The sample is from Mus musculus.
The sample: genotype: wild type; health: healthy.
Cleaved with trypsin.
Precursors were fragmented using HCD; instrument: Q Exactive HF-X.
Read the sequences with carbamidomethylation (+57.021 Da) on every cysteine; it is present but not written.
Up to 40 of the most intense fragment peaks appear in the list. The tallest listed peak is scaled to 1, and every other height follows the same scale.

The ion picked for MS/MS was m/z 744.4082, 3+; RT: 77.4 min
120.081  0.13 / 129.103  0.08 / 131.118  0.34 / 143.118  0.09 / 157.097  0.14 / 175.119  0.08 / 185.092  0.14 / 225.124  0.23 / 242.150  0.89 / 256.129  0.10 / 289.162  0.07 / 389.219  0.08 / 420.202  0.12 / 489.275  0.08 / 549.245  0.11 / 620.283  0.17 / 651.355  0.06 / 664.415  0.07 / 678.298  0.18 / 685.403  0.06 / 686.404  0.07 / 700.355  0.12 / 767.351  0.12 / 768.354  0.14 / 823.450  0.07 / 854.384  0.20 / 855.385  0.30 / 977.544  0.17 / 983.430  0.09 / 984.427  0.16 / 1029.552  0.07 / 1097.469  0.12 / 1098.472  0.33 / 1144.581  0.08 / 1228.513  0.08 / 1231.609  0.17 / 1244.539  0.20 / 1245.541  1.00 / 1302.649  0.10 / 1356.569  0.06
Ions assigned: 129.103 -> y1-H2O | 143.118 -> a2 | 489.275 -> y9++ | 664.415 -> y6 | 823.450 -> y16++ | 977.544 -> y9
Matches:
* AVSSLQPSQSGVLPTDPVHAIK 0.60
Neutral mass: 2230.203 Da
Likely also present: IQFNESFAEMNR, charge 2, m/z 743.34; its peaks: 175.119 -> y1 | 242.150 -> b2 | 289.162 -> y2 | 389.219 -> b3 | 420.202 -> y3 | 549.245 -> y4 | 620.283 -> y5 | 767.351 -> y6 | 854.384 -> y7 | 983.430 -> y8 | 1097.469 -> y9 | 1244.539 -> y10